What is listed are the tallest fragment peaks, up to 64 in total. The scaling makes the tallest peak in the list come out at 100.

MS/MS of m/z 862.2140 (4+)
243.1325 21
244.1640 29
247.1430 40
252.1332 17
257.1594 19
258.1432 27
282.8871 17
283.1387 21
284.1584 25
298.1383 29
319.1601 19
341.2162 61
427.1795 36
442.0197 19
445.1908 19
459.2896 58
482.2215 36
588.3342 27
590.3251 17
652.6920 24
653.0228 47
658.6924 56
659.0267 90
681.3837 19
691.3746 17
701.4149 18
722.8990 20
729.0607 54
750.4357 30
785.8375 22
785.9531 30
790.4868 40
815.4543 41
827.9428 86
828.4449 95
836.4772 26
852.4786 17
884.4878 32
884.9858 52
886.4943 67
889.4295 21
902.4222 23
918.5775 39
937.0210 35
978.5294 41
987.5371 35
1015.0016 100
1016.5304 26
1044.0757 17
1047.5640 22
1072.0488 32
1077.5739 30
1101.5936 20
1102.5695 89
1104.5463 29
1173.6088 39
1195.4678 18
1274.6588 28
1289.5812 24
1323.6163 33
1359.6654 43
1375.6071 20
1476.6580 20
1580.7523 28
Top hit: RPVPLNIKPIGEGQATSNTIDAASEANLEALQK, confident
Mods: none; Formula: C148H249N43O51; Calculated monoisotopic mass: 3444.8213 Da; Error: +1.6 ppm; Backbone bonds with an ion: 16 of 32; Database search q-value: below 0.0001; Precursor neutral mass: 3444.827 Da; Order not shown by the fragments: R1-I7, P9-Q14, S17-N18, S24-E25, A30-K33
Peak annotations:
243.1325 21 ?
244.1640 29 ?
247.1430 40 ?
252.1332 17 ?
257.1594 19 y2-H2O
258.1432 27 y2-NH3
282.8871 17 ?
283.1387 21 ?
284.1584 25 ?
298.1383 29 ?
319.1601 19 ?
341.2162 61 int(LNI)
427.1795 36 ?
442.0197 19 ?
445.1908 19 ?
459.2896 58 y4
482.2215 36 ?
588.3342 27 y5
590.3251 17 ?
652.6920 24 ?
653.0228 47 ?
658.6924 56 b19 3+
659.0267 90 b19 3+ iso1
681.3837 19 ?
691.3746 17 ?
701.4149 18 y6
722.8990 20 ?
729.0607 54 ?
750.4357 30 b14 2+
785.8375 22 ?
785.9531 30 b15 2+
790.4868 40 b7
815.4543 41 y7
827.9428 86 ?
828.4449 95 ?
836.4772 26 b16 2+
852.4786 17 ?
884.4878 32 ?
884.9858 52 ?
886.4943 67 y8
889.4295 21 ?
902.4222 23 ?
918.5775 39 b8
937.0210 35 b18 2+
978.5294 41 b19-H2O 2+
987.5371 35 b19 2+
1015.0016 100 ?
1016.5304 26 ?
1044.0757 17 b20 2+
1047.5640 22 ?
1072.0488 32 ?
1077.5739 30 ?
1101.5936 20 b21 2+
1102.5695 89 y10
1104.5463 29 ?
1173.6088 39 y11
1195.4678 18 ?
1274.6588 28 ?
1289.5812 24 ?
1323.6163 33 ?
1359.6654 43 y13
1375.6071 20 ?
1476.6580 20 ?
1580.7523 28 ?

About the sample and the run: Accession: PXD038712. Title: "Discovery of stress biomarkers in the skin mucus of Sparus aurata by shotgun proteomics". Material from Sparus aurata was analysed. Sample details: material: skin mucus; treatment: hypoxia. Proteolysis was carried out with trypsin. The instrument was Q Exactive.